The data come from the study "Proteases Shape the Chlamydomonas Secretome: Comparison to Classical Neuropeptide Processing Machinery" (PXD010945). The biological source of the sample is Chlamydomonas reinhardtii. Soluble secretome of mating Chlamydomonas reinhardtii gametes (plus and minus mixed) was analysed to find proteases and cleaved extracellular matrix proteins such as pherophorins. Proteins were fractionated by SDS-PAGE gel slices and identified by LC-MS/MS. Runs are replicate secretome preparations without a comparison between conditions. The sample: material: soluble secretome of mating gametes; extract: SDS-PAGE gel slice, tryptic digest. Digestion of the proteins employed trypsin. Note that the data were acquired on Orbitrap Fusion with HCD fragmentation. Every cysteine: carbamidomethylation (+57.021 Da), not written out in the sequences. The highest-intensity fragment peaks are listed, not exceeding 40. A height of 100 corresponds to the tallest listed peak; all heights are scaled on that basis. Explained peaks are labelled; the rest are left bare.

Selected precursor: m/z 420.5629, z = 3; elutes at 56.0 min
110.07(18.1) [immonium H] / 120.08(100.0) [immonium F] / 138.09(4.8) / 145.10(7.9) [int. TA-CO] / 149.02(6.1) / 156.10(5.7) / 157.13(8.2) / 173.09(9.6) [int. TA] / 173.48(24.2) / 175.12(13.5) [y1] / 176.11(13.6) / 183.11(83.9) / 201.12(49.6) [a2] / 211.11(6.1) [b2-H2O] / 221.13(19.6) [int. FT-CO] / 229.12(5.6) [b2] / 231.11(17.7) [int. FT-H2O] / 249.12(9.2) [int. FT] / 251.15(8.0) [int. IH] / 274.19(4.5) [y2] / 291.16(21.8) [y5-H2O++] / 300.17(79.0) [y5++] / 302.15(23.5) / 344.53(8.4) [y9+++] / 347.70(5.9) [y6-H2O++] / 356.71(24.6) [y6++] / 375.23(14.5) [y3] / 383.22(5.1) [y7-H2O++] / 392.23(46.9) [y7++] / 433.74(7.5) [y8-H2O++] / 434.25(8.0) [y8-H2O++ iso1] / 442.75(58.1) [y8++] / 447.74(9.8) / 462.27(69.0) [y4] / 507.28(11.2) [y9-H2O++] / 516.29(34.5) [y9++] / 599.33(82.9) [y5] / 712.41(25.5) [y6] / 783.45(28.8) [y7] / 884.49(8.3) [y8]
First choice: EVFTAIHSTVR - 99%
Modifications: none
Molecular formula: C56H90N16O17
Calculated monoisotopic mass: 1258.6670 Da
Precursor error: -0.1 ppm
Explained intensity: 82%
Bond coverage: 9 of 10
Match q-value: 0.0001
Neutral mass: 1258.667 Da
Residues the ladder does not order: E1-V2